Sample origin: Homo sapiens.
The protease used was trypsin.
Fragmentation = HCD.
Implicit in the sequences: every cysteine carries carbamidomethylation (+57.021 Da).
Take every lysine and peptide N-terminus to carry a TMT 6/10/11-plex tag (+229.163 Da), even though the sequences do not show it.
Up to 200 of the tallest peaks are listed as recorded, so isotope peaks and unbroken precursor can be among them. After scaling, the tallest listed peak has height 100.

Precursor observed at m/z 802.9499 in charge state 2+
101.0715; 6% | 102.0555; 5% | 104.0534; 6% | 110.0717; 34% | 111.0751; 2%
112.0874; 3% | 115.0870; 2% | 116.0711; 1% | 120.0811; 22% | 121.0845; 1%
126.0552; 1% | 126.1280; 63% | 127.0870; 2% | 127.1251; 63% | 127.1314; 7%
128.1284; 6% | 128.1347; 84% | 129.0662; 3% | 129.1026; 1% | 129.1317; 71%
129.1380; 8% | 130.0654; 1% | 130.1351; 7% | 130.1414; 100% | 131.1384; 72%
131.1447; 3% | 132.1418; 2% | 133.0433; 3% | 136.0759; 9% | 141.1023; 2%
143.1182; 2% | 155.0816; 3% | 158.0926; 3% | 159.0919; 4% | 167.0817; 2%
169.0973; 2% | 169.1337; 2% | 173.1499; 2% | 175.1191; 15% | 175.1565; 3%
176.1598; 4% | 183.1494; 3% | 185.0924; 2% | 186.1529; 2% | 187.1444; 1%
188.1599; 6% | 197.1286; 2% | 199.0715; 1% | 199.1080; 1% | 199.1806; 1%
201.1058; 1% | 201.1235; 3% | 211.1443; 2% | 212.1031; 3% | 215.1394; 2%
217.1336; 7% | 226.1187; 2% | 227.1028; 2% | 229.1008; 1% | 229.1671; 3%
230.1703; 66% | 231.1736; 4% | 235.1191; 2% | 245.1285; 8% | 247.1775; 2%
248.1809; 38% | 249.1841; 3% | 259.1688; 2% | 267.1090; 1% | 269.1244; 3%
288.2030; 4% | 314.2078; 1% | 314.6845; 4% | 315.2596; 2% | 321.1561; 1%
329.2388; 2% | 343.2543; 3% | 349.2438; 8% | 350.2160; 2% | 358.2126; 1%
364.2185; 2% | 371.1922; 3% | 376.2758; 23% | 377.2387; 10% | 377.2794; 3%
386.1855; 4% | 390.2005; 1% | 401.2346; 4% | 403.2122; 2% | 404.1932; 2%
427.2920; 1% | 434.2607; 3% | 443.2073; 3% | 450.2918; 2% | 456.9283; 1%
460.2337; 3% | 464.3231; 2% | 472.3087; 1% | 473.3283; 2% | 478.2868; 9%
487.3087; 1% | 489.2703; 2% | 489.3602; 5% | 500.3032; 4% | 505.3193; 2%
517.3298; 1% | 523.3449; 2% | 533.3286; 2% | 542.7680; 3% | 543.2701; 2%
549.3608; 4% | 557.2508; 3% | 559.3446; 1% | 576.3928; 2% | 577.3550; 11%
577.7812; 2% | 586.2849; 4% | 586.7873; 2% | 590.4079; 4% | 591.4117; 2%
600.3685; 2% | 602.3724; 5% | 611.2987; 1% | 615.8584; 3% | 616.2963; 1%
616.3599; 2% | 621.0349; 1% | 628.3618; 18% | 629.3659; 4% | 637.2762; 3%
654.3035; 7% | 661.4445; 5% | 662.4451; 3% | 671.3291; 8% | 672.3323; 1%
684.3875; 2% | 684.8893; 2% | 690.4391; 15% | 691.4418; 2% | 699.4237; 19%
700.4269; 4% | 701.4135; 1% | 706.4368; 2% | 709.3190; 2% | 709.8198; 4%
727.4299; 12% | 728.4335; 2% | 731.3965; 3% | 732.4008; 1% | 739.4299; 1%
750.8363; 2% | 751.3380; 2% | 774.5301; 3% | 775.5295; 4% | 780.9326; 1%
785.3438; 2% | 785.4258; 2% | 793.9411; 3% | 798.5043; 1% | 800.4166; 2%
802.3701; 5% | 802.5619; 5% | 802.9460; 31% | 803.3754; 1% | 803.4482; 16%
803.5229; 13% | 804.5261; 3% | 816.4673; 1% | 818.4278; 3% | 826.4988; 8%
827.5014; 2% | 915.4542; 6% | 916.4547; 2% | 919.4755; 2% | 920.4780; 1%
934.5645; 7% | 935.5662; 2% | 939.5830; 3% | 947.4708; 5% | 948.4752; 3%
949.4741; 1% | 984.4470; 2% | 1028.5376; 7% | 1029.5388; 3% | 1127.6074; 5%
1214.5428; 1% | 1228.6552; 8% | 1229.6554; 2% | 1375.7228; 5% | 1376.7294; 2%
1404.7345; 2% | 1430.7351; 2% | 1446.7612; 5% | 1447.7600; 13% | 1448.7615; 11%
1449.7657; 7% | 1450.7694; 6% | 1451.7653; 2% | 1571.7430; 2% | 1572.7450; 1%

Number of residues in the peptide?
Its length is 12 residues.

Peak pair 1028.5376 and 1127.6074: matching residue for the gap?
The difference is 99.0698, which corresponds to valine (V), residue mass 99.0684.

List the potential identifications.
FTVLLMPNGPMR
ID confidence: confident, 99%

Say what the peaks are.
104.0534: M immonium | 112.0874: R-NH3 immonium | 120.0811: F immonium | 121.0845: F immonium iso1 | 126.1280: reporter ion | 127.1251: reporter ion | 127.1314: reporter ion | 128.1284: reporter ion | 128.1347: reporter ion | 129.1317: reporter ion | 129.1380: reporter ion | 130.1351: reporter ion | 130.1414: reporter ion | 131.1384: reporter ion | 131.1447: reporter ion | 132.1418: reporter ion iso1 | 158.0926: y1-NH3 | 175.1191: y1 | 230.1703: intact tag | 231.1736: intact tag iso1 | 269.1244: PNG internal | 314.2078: TVL internal | 349.2438: a1 | 377.2387: b1 | 386.1855: y3-NH3 | 403.2122: y3 | 427.2920: TVLL internal | 443.2073: y4-NH3 | 450.2918: a2 | 460.2337: y4 | 478.2868: b2 | 549.3608: a3 | 557.2508: y5-NH3 | 559.3446: b3-H2O | 577.3550: b3 | 654.3035: y6-NH3 | 662.4451: a4 | 671.3291: y6 | 672.3323: y6 iso1 | 690.4391: b4 | 691.4418: b4 iso1 | 785.3438: y7-NH3 | 793.9411: prec-H2O++ | 802.9460: prec++ | 803.4482: prec++ iso1 | 915.4542: y8 | 916.4547: y8 iso1 | 934.5645: b6 | 935.5662: b6 iso1 | 1028.5376: y9 | 1029.5388: y9 iso1 | 1127.6074: y10 | 1228.6552: y11 | 1229.6554: y11 iso1

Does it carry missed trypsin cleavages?
None.

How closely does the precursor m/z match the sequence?
The computed m/z is 802.9463; the error is therefore +4.4 ppm.

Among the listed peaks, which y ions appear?
y1, y3, y4, y6, y8, y9, y10 and y11.

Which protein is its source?
Proliferation-associated protein 2G4 (PA2G4, Q9UQ80), residues 321 to 332.